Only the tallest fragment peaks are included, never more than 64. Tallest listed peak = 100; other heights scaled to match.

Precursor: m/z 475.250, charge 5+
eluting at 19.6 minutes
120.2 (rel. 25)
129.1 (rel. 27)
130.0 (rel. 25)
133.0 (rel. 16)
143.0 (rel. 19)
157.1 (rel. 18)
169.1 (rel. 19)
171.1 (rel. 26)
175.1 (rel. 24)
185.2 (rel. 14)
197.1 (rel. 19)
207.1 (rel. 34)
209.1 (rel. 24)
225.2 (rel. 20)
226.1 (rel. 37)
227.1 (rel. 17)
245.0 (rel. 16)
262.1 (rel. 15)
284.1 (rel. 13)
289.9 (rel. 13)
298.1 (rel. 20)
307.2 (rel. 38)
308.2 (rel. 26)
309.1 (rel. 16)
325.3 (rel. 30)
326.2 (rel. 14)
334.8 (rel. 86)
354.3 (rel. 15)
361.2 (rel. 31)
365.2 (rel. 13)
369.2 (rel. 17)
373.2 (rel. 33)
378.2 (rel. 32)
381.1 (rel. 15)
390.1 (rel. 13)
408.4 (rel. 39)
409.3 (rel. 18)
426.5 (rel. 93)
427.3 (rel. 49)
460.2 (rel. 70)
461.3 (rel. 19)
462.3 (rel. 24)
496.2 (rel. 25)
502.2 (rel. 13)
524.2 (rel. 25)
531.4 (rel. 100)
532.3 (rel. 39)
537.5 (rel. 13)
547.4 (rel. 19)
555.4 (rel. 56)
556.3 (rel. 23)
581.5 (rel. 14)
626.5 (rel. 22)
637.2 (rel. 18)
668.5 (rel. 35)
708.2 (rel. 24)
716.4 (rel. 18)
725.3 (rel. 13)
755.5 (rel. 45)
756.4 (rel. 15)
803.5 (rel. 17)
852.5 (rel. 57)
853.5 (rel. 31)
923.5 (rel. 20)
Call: KPVTEAQN[Deamidated]C[Carbamidomethyl]HLAVAPSHAVVSR, likely, 80%; else KPVTEAQ[Deamidated]NC[Carbamidomethyl]HLAVAPSHAVVSR, long shot, 10%
The site of the modification is ambiguous.
Precursor neutral mass: 2371.214 Da
Peaks accounted for (best match):
| m/z | ion |
|---|---|
| 175.1 | y1 |
| 262.1 | y2 |
| 361.2 | y3 |
| 460.2 | y4 |
| 531.4 | y5 |
| 668.5 | y6 |
| 334.8 | y6^2 |
| 755.5 | y7 |
| 852.5 | y8 |
| 923.5 | y9 |
| 462.3 | y9^2 |
| 547.4 | y11^2 |
| 226.1 | b2 |
| 325.3 | b3 |
| 555.4 | b5 |
| 626.5 | b6 |
| 209.1 | b2-17 |
| 307.2 | b3-18 |
| 716.4 | b13-18^2 or y20^3 |
| 461.3 | y4+i |
| 532.3 | y5+i |
| 556.3 | b5+i |
| 756.4 | y7+i |
| 853.5 | y8+i |

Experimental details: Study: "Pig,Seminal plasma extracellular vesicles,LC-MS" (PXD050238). The specimen is from Sus scrofa domesticus. Sample conditions: strain: Yorkshire; material: seminal plasma extracellular vesicles; extract: ultracentrifugation-isolated vesicles, urea lysis, FASP trypsin digest. Cleaved with trypsin. Run on Orbitrap Fusion, fragmented with HCD. Fragment m/z values are accurate only to about 0.5.